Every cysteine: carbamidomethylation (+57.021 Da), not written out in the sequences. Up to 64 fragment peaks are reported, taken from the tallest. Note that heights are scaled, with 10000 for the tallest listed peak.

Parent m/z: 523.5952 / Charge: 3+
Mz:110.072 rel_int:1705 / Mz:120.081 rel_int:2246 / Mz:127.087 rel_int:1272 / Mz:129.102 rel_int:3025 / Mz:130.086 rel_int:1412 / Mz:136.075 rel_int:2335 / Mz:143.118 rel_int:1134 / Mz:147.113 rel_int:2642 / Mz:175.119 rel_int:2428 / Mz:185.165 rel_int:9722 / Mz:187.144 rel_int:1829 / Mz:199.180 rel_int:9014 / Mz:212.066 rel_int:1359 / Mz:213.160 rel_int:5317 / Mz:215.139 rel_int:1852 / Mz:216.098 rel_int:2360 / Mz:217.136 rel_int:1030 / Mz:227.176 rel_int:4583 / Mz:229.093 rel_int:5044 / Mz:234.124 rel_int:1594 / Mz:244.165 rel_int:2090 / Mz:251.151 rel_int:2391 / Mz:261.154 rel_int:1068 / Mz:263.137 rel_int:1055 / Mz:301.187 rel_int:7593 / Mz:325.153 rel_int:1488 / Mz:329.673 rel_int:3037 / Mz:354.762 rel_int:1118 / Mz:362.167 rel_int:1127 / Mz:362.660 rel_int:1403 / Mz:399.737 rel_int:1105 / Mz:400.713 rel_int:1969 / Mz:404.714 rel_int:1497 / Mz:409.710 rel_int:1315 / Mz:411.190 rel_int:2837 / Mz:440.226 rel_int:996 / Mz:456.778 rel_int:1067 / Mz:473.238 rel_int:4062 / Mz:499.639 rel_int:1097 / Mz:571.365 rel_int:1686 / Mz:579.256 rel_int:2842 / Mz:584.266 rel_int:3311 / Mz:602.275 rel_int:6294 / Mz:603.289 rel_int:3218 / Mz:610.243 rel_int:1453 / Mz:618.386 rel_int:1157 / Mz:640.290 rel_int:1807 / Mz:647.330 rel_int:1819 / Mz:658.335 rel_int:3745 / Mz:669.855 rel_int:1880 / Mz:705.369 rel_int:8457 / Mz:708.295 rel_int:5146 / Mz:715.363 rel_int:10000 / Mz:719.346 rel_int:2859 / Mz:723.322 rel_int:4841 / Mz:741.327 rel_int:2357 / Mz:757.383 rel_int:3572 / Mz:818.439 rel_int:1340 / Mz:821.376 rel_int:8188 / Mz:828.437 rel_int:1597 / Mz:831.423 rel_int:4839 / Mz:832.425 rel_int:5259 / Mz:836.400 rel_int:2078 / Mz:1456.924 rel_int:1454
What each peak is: {"y1": 147.113, "y2": 244.165, "y3": 301.187, "y5": 473.238, "y6": 602.275, "y7": 715.363, "y8": 828.437, "b2": 251.151, "b5": 640.290, "b6": 741.327, "y1-H2O": 129.102, "y1-NH3": 130.086, "y6-H2O": 584.266, "y13-H2O 2+": 719.346, "b6-H2O": 723.322, "b6-H2O 2+": 362.167, "b6-NH3 2+": 362.660, "b7-H2O": 836.400, "immonium H": 110.072}
Possible identities:
1) IHCTQTLLEGDGPK, 0.99
Modified residues: only the fixed ones; Theoretical neutral mass: 1567.7664 Da; Explained intensity: 33%; Bond coverage: 9 of 13; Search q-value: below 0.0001; Protein's organism: Mus musculus; Observed mass: 1567.764 Da

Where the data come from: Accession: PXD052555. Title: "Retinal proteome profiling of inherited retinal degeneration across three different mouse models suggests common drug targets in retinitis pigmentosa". Sample: Mus musculus. Experimental condition: material: retina; genotype: wild type; health: healthy; time: postnatal day 38; setting: dark rearing to postnatal day 28, then cyclic light rearing for 9 days; sex: male. The peptides result from digestion with trypsin. Fragment spectra were generated by HCD and measured on Q Exactive.